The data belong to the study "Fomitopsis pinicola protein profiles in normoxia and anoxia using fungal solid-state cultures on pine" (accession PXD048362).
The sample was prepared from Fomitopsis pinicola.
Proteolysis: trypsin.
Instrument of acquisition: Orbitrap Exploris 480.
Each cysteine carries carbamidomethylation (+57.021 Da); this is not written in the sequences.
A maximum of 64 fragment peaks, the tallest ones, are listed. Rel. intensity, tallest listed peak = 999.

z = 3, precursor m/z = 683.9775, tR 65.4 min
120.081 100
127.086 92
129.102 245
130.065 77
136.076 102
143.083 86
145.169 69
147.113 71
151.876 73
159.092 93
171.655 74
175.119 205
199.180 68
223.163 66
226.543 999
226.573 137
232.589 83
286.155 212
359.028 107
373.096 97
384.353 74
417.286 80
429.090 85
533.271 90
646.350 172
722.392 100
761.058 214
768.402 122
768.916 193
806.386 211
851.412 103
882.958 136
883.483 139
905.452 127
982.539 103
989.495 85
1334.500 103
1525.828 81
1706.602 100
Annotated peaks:
mz,ion
175.119,y1 +R
533.271,y4 +TEQ
646.350,y5 +I
806.386,y6 +C
905.452,y7 +V
286.155,y2-NH3
159.092,immonium W
Ranked matches:
1. VAWSEDDDQVVCITEQR [fairly confident, 90%]
Modifications: only the fixed ones | Mass error: -0.1 ppm | Precursor neutral mass: 2048.911 Da | Order not fixed by the main ion series: V1-V10, T14-Q16